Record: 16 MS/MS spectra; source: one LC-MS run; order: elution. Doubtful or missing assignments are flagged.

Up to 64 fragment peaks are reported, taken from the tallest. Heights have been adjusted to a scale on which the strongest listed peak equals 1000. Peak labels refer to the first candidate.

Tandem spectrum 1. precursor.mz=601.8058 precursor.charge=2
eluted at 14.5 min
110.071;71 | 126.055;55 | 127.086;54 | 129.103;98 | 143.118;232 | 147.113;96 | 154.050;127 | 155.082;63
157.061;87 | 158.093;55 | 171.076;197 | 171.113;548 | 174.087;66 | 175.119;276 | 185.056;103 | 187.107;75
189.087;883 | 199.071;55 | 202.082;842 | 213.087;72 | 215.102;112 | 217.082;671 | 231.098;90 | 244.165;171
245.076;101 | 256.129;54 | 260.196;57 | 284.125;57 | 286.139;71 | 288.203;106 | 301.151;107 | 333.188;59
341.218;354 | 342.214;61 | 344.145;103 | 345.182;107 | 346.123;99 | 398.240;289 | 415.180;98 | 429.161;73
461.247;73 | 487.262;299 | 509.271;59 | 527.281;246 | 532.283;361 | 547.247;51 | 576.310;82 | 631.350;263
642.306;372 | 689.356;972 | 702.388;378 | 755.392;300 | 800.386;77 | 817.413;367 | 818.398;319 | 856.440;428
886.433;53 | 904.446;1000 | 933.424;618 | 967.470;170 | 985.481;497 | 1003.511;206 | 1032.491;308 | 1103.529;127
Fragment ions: {"175.119": "y_1", "576.310": "y_6", "689.356": "y_7", "345.182": "y_7^2", "818.398": "y_8", "933.424": "y_9", "1032.491": "y_10", "1103.529": "y_11", "171.113": "b_2", "158.093": "y_1-NH3", "800.386": "y_8-H2O", "143.118": "a_2", "202.082": "int GSG", "286.139": "int AVD", "344.145": "int VDE", "415.180": "int AVDE"}
Peptide: VAVDEP[+15.9949]GSGLSR 90%
Calculated mass: 1201.5939 Da
Mass error: +2.6 ppm
Species: Bos taurus

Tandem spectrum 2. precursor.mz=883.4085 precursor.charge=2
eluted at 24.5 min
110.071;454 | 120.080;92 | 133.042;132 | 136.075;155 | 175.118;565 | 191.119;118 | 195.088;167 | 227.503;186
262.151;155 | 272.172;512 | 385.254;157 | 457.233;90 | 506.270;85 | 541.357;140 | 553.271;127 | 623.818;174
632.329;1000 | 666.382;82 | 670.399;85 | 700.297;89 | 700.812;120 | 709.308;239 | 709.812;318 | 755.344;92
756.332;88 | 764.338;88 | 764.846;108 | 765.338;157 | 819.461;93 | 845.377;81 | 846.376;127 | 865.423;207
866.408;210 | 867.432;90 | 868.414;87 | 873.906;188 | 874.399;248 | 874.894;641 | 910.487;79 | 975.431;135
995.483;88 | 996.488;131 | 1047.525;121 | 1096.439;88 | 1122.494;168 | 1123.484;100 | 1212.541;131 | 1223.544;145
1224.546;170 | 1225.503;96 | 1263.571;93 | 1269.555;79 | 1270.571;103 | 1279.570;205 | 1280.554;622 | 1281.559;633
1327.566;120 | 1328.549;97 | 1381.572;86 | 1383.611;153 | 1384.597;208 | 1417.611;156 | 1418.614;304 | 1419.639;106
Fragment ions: {"175.118": "y_1", "385.254": "y_3", "541.357": "y_4", "670.399": "y_5", "632.329": "y_10^2", "1096.439": "b_9", "1381.572": "b_11", "910.487": "y_7-NH3", "1047.525": "y_8-NH3", "623.818": "y_10-NH3^2", "874.399": "precursor-H2O^2", "874.894": "precursor-NH3^2", "110.071": "Imm-H"}
Peptide: C[+39.9949]MIDQAHQEERPIR 35%

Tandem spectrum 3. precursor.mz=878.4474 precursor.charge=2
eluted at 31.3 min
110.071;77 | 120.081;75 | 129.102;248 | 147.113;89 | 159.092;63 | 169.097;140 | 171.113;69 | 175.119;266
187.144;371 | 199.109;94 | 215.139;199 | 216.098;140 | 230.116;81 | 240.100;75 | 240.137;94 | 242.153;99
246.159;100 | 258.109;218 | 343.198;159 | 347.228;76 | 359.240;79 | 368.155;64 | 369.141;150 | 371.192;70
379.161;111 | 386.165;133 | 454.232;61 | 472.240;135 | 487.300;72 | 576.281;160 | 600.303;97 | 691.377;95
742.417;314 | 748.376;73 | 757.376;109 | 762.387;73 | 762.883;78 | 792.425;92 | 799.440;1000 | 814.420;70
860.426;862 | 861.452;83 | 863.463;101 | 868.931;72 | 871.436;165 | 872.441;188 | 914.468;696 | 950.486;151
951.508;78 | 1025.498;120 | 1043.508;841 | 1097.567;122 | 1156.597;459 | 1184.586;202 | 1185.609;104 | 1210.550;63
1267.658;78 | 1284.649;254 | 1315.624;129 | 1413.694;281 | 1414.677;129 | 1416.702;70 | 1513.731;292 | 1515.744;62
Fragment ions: {"175.119": "y_1", "246.159": "y_2", "359.240": "y_3", "487.300": "y_4", "742.417": "y_7", "799.440": "y_8", "914.468": "y_9", "1043.508": "y_10", "1156.597": "y_11", "1284.649": "y_12", "1413.694": "y_13", "215.139": "b_2", "343.198": "b_3", "472.240": "b_4", "600.303": "b_5", "1025.498": "y_10-H2O", "454.232": "b_4-H2O", "187.144": "a_2", "240.100": "int QE-H2O", "258.109": "int QE", "368.155": "int QEQ-H2O", "371.192": "int LQE", "386.165": "int QEQ"}
Peptide: TLQEQLEN[+0.9840]GPSAQLAR 99%
Calculated mass: 1754.8799 Da
Mass error: +0.2 ppm
Species: Bos taurus

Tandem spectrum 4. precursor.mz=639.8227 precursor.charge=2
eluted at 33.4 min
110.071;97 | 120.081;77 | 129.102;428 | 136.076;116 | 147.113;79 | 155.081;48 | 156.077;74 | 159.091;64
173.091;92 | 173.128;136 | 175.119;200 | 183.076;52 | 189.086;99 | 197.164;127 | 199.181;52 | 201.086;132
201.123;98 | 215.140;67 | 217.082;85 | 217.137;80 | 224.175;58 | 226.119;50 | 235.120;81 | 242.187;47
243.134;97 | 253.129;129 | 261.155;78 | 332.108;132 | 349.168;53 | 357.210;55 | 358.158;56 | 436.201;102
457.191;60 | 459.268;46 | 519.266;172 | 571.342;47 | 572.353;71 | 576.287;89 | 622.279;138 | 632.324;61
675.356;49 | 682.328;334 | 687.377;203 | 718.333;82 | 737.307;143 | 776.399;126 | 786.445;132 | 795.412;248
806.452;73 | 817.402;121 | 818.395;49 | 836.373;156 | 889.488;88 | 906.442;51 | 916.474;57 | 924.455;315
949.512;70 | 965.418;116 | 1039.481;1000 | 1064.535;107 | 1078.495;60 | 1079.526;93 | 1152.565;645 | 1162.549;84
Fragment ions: {"175.119": "y_1", "576.287": "y_5", "675.356": "y_6", "776.399": "y_7", "889.488": "y_8", "159.091": "Imm-W"}
Peptide: SSGSALTVWGTGR 85%
Calculated mass: 1277.6364 Da
Mass error: -4.4 ppm
Species: Bos taurus

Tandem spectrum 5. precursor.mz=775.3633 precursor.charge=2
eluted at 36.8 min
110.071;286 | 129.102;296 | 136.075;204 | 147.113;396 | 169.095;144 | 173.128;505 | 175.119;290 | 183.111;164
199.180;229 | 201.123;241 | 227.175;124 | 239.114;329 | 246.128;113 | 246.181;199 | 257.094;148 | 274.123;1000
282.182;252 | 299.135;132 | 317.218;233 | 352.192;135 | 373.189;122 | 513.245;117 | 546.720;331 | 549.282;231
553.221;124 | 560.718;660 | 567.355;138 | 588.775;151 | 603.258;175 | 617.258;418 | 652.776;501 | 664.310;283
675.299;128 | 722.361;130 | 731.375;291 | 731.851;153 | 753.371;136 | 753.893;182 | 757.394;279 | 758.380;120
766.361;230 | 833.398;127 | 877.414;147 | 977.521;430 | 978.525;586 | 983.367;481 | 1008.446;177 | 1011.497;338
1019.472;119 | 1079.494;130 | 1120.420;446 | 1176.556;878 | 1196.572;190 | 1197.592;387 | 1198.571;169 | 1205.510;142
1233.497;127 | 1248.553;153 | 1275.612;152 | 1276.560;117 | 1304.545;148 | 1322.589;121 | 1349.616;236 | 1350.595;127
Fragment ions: {"147.113": "y_1", "246.181": "y_2", "317.218": "y_3", "567.355": "y_5", "833.398": "y_7", "1019.472": "y_8", "1248.553": "y_10", "1349.616": "y_11", "675.299": "y_11^2", "731.851": "y_12^2", "201.123": "b_2", "983.367": "b_8", "1120.420": "b_9", "560.718": "b_9^2", "1233.497": "b_10", "617.258": "b_10^2", "1304.545": "b_11", "652.776": "b_11^2", "129.102": "y_1-H2O", "183.111": "b_2-H2O", "173.128": "a_2", "1205.510": "a_10", "766.361": "precursor-H2O^2", "110.071": "Imm-H"}
Peptide: SLTNDWEDHLAVK, carrying a sodium ion in place of a proton (+21.982 Da) at an undetermined site 90%

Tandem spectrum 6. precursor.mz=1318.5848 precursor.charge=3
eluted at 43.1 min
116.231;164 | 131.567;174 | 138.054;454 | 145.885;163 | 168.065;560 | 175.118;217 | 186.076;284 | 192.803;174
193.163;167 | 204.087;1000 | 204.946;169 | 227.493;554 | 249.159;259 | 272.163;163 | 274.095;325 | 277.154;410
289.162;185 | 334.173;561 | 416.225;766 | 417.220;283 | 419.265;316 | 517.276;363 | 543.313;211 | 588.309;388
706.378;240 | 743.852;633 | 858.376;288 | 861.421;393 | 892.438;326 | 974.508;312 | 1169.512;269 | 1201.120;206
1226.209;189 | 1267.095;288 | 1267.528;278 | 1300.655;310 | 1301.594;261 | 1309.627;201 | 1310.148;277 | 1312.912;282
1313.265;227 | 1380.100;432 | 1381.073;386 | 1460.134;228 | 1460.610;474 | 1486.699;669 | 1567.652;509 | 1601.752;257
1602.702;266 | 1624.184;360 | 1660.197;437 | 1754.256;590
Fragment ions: {"175.118": "y_1", "416.225": "y_4", "517.276": "y_5", "588.309": "y_6", "861.421": "y_8", "974.508": "y_9", "1486.699": "y_14", "743.852": "y_14^2", "858.376": "y_16^2", "1380.100": "y_25^2", "1460.134": "y_26^2", "1567.652": "y_28^2", "1624.184": "y_29^2", "1226.209": "y_34^3", "277.154": "b_2", "334.173": "b_3", "706.378": "b_7", "249.159": "a_2"}
Peptide: LYGITSALSQC[+57.0215]PEGHNYC[+57.0215]SVNN[+0.9840]GGC[+57.0215]THLC[+57.0215]LATPGSR with an M+1 precursor 90%
Calculated mass: 3951.7397 Da
Species: Bos taurus

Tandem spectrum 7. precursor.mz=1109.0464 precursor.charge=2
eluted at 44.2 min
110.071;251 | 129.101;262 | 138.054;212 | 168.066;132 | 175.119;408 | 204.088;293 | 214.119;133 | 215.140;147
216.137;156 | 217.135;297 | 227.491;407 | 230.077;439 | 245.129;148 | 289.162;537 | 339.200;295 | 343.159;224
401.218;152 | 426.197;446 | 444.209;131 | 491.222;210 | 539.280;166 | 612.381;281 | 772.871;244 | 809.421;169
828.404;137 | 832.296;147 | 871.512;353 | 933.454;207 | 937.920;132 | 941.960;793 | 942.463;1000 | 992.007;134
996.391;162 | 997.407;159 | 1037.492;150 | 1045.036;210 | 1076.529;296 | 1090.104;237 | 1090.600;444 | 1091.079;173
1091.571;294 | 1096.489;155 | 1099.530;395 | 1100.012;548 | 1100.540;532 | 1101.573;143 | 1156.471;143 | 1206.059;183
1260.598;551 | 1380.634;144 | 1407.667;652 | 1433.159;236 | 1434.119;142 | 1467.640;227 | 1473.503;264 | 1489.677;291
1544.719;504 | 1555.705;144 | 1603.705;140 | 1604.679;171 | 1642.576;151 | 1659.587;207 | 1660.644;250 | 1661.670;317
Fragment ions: {"175.119": "y_1", "612.381": "y_5", "871.512": "y_8", "1260.598": "y_12", "1407.667": "y_13", "1544.719": "y_14", "772.871": "y_14^2", "941.960": "y_17^2", "809.421": "b_7", "933.454": "y_17-NH3^2", "1099.530": "precursor-H2O^2", "230.077": "int GGD", "339.200": "int PLQ", "110.071": "Imm-H", "942.463": "y_17^2 13C"}
Peptide: FSVPLQHFC[+57.0215]GGDASTPIQVR with an M+1 precursor 90%
Calculated mass: 2215.0844 Da
Species: Bos taurus

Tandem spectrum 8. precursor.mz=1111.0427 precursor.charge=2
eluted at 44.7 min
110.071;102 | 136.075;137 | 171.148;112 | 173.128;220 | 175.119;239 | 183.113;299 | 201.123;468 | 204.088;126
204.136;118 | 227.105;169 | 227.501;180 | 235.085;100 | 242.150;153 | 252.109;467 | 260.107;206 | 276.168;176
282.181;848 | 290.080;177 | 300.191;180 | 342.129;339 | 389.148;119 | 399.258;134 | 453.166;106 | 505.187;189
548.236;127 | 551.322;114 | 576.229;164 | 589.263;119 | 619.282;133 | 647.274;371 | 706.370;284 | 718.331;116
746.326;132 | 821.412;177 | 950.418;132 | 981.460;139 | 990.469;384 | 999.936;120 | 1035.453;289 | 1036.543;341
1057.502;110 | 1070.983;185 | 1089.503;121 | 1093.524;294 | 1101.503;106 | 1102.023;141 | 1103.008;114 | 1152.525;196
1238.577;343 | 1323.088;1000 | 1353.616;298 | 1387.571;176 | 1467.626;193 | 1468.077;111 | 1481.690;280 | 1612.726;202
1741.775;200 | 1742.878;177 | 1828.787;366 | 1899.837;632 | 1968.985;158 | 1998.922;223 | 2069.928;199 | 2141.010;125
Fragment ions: {"175.119": "y_1", "1089.503": "y_10", "1742.878": "y_16", "1968.985": "y_18", "252.109": "b_2", "235.085": "b_2-NH3", "1102.023": "precursor-NH3^2", "110.071": "Imm-H"}
Peptide: NHPEPTLTQLNDALGGNLC[+57.0215]R with an M+1 precursor 60%

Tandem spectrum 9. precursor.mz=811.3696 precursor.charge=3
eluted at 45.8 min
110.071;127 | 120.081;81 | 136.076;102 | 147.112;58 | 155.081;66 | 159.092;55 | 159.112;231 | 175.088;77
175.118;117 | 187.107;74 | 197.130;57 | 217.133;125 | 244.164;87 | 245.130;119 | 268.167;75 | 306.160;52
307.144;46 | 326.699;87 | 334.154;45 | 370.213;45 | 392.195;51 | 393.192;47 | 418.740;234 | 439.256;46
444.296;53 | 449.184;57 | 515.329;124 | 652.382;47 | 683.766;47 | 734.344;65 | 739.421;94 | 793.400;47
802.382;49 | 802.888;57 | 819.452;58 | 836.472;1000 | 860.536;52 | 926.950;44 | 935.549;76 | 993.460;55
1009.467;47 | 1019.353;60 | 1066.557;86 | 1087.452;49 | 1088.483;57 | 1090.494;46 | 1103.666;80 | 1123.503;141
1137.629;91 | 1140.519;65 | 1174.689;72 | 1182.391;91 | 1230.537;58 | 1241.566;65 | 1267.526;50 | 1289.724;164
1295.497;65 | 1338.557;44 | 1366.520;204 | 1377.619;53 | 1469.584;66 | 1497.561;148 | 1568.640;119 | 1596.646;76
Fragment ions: {"175.118": "y_1", "444.296": "y_4", "515.329": "y_5", "652.382": "y_6", "326.699": "y_6^2", "739.421": "y_7", "370.213": "y_7^2", "836.472": "y_8", "418.740": "y_8^2", "935.549": "y_9", "1137.629": "y_11", "926.950": "y_16^2", "1123.503": "y_19^2", "187.107": "b_2", "1019.353": "b_8", "1182.391": "b_9", "1295.497": "b_10", "1366.520": "b_11", "1497.561": "b_12", "1596.646": "b_13", "819.452": "y_8-NH3", "159.112": "a_2", "1568.640": "a_13", "197.130": "int VP", "110.071": "Imm-H", "136.076": "Imm-Y"}
Peptide: SVDDYQEC[+57.0215]YLAMVPSHAVVAR and a sodium ion in place of a proton (+21.982 Da), position not fixed by the fragments 90%
Species: Bos taurus

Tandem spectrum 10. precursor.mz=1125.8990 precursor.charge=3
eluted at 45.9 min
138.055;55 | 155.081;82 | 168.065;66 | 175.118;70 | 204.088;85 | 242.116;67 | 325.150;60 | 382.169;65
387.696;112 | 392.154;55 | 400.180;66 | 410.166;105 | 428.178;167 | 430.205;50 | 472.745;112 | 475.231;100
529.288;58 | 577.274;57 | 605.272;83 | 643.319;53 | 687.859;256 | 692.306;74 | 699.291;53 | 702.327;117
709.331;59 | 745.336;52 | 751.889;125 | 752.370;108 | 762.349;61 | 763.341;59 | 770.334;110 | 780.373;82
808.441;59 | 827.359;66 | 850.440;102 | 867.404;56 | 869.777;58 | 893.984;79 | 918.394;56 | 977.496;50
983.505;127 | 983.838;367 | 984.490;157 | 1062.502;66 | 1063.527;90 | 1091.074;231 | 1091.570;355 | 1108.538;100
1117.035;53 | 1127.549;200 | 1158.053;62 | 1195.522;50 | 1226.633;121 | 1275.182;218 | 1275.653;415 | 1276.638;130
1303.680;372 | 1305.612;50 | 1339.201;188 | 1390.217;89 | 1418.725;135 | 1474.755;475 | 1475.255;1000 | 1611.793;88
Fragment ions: {"175.118": "y_1", "387.696": "y_7^2", "472.745": "y_9^2", "529.288": "y_10^2", "687.859": "y_13^2", "751.889": "y_15^2", "808.441": "y_16^2", "1091.074": "y_22^2", "1226.633": "y_25^2", "1275.182": "y_26^2", "1303.680": "y_27^2", "1339.201": "y_28^2", "1474.755": "y_31^2", "155.081": "b_2", "242.116": "b_3", "428.178": "b_5", "699.291": "b_8", "770.334": "b_9", "827.359": "b_10", "1195.522": "b_14", "643.319": "y_6-H2O", "410.166": "b_5-H2O", "400.180": "a_5", "325.150": "int GPP[+15.9949]G", "430.205": "int SRGE", "1091.570": "y_22^2 13C", "1475.255": "y_31^2 13C"}
Peptide: GPSGEP[+15.9949]GTAGPP[+15.9949]GTP[+15.9949]GPQGLLGAP[+15.9949]GFLGLP[+15.9949]GSRGER 35%

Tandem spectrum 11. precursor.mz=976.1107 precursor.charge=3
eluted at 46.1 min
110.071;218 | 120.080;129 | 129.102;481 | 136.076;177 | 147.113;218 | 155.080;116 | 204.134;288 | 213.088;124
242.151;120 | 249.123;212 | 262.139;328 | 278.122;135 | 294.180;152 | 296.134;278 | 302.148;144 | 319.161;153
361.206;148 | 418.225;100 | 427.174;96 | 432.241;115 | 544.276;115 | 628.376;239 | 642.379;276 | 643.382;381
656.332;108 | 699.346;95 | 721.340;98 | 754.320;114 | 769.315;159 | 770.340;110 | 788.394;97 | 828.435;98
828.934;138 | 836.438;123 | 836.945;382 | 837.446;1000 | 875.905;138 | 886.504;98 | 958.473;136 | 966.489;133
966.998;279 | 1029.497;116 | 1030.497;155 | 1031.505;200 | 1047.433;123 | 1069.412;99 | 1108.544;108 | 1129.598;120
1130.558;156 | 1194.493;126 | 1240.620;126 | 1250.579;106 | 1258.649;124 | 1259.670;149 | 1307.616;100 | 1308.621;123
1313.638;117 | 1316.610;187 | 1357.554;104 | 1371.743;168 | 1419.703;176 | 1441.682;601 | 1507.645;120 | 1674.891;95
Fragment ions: {"147.113": "y_1", "204.134": "y_2", "319.161": "y_3", "418.225": "y_4", "628.376": "y_6", "1108.544": "y_10", "1441.682": "y_13", "721.340": "y_13^2", "1250.579": "y_21^2", "296.134": "b_3", "427.174": "b_4", "769.315": "b_7", "1047.433": "b_9", "1194.493": "b_10", "1357.554": "b_11", "129.102": "y_1-H2O", "278.122": "b_3-H2O", "110.071": "Imm-H", "120.080": "Imm-F", "136.076": "Imm-Y"}
Peptide: GTHMENVYDFYKPDVTSEYPLVDGK with a sodium ion in place of a proton (+21.982 Da) (unlocalised) 90%
Species: Bos taurus

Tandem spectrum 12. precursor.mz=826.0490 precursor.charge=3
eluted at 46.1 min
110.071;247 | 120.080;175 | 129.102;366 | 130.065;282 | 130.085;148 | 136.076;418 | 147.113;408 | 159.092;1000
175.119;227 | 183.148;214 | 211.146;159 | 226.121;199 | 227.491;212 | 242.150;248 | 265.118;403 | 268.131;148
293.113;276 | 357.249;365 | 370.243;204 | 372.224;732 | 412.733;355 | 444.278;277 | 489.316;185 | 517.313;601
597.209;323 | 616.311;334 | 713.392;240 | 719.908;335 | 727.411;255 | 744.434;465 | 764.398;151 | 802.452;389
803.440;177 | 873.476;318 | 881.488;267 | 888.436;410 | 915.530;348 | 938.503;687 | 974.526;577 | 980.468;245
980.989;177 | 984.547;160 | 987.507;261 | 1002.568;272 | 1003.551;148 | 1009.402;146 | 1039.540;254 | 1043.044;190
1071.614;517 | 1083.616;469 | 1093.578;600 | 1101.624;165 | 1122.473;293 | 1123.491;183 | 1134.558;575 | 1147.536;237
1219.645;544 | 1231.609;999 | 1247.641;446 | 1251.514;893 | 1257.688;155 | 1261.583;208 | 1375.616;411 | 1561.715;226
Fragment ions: {"147.113": "y_1", "372.224": "y_3", "727.411": "y_7", "412.733": "y_8^2", "881.488": "y_9", "938.503": "y_10", "597.209": "b_6", "1122.473": "b_11", "1251.514": "b_12", "129.102": "y_1-H2O", "130.085": "y_1-NH3", "110.071": "Imm-H", "159.092": "Imm-W"}
Peptide: C[+39.9949]SATGHPMPSLEWTGGPGGQLPQK 35%

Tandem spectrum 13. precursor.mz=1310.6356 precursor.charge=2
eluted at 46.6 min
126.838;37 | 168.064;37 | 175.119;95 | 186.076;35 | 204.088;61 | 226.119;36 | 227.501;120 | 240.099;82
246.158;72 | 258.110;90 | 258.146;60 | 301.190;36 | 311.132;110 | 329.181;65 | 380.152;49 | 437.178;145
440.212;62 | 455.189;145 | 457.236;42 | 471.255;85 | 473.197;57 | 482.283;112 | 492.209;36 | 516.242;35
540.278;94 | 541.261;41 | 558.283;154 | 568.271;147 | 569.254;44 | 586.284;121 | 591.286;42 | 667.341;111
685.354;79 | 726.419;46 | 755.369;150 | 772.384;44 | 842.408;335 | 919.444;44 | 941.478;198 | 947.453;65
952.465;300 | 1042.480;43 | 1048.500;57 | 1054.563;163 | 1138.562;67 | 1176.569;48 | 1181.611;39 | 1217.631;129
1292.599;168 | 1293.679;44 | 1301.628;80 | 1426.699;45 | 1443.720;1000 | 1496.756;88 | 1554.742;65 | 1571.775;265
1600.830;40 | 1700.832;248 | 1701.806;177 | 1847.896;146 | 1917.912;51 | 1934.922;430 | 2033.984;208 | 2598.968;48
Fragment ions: {"175.119": "y_1", "246.158": "y_2", "482.283": "y_4", "755.369": "y_7", "842.408": "y_8", "941.478": "y_9", "1054.563": "y_10", "1217.631": "y_11", "1443.720": "y_13", "1571.775": "y_14", "1700.832": "y_15", "1847.896": "y_16", "1934.922": "y_17", "2033.984": "y_18", "1181.611": "y_22^2", "258.110": "b_2", "473.197": "b_5", "586.284": "b_6", "685.354": "b_7", "772.384": "b_8", "919.444": "b_9", "1048.500": "b_10", "1176.569": "b_11", "1426.699": "y_13-NH3", "1554.742": "y_14-NH3", "1917.912": "y_17-NH3", "240.099": "b_2-H2O", "311.132": "b_3-H2O", "455.189": "b_5-H2O", "568.271": "b_6-H2O", "569.254": "b_6-NH3", "667.341": "b_7-H2O", "1301.628": "precursor-NH3^2", "226.119": "int QP", "258.146": "int SGI", "329.181": "int ASGI", "492.209": "int SFEQ"}
Peptide: EQASGIVSFEQPEYLVSSGEHVAR with an M+1 precursor 99%
Calculated mass: 2618.2613 Da
Species: Bos taurus

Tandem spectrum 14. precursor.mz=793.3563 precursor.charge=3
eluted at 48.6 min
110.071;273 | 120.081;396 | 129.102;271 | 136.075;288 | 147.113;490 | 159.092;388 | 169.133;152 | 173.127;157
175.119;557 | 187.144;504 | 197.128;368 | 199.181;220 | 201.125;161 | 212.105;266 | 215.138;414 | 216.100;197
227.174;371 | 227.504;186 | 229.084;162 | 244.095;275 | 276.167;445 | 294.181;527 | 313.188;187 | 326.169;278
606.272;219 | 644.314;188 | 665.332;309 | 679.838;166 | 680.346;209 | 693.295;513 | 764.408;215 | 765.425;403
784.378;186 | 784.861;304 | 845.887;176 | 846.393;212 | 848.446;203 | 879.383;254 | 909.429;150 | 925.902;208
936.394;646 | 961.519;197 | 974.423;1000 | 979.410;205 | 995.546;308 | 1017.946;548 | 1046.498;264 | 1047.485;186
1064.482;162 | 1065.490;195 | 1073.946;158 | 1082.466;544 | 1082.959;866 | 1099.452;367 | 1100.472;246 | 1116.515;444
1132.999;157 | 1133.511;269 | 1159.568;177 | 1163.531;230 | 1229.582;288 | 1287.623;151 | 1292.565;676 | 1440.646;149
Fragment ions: -
Peptide: not identified

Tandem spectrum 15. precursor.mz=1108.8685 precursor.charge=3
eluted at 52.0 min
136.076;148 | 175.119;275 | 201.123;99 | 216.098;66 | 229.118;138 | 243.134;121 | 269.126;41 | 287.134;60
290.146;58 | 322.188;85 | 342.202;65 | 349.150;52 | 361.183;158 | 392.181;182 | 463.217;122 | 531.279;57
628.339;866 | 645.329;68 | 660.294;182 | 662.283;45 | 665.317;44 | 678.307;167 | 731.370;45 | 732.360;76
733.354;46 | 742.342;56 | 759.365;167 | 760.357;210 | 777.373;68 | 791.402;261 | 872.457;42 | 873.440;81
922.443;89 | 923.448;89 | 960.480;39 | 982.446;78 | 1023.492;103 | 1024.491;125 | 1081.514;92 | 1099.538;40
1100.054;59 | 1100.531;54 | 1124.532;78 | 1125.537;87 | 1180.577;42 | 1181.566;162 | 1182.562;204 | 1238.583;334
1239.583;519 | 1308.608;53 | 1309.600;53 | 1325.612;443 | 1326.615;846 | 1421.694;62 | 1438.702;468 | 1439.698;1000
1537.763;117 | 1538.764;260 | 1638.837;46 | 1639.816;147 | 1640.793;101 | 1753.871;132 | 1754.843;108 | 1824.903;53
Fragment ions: {"175.119": "y_1", "322.188": "y_2", "665.317": "y_5", "982.446": "y_8", "1081.514": "y_9", "1180.577": "y_10", "243.134": "b_2", "342.202": "b_3", "1538.764": "b_14", "1754.843": "b_16-H2O", "136.076": "Imm-Y"}
Peptide: LEVLGC[+57.0215]PVSPVHSYYAQNEVVTTDDLDFR with an M+1 precursor 90%
Calculated mass: 3322.5816 Da

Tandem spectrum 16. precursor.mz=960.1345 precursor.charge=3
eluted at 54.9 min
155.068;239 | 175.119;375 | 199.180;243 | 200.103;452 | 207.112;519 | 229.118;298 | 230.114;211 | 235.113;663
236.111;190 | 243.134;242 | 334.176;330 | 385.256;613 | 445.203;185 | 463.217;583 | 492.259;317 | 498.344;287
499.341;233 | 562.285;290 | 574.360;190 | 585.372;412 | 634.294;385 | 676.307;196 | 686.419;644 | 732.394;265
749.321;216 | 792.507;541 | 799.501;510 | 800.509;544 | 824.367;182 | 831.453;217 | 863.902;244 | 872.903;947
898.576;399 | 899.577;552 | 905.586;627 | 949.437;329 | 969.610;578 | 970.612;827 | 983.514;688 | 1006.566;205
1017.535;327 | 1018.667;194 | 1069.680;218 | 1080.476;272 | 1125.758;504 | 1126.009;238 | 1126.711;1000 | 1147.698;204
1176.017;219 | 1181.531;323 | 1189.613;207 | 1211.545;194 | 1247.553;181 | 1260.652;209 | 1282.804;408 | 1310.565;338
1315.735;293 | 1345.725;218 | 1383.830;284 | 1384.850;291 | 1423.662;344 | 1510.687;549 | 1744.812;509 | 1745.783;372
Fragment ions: {"732.394": "y_8", "831.453": "y_9", "1017.535": "y_10", "1189.613": "y_12", "1260.652": "y_13"}
Peptide: KMQDQDEDATLTQLATAWVSLAAGGEK with an M+1 precursor 55%

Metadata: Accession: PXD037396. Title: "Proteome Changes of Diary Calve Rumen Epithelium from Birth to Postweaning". The sample under study is from Bos taurus. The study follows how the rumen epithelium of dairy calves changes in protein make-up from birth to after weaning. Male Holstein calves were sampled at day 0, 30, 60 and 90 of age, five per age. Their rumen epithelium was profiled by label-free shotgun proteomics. Sample details: strain: Holstein; material: rumen epithelium. Enzymatic digestion was performed using trypsin. Recorded with HCD fragmentation (instrument: Q Exactive HF).